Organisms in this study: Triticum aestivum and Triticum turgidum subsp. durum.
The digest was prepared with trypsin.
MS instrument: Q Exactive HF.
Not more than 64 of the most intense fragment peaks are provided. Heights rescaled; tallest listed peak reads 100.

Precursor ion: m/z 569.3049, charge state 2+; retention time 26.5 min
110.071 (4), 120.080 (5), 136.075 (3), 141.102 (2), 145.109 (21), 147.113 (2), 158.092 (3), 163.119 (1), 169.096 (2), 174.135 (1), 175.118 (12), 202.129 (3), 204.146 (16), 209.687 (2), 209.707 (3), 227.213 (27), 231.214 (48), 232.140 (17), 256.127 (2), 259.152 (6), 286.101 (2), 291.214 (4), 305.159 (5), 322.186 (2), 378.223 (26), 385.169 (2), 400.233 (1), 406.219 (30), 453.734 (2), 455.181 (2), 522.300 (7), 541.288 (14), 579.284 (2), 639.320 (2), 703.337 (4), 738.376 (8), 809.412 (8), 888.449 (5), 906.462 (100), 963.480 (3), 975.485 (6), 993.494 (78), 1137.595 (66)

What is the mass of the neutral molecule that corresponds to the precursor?
The calculation (m/z − 1.00728) × 2 returns 1136.595 Da.

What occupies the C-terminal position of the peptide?
That is arginine (R).

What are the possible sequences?
  (itraq4)-SPASESLFR (prob. 0.99)

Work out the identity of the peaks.
  120.080 F immonium
  145.109 tag ion
  158.092 y1-NH3
  175.118 y1
  204.146 a1
  232.140 b1
  256.127 int PAS
  305.159 y2-NH3
  322.186 y2
  385.169 int PASE
  400.233 b3
  453.734 y8 2+
  522.300 y4
  703.337 b6
  738.376 y6
  809.412 y7
  888.449 y8-H2O
  906.462 y8
  963.480 b8
  1137.595 p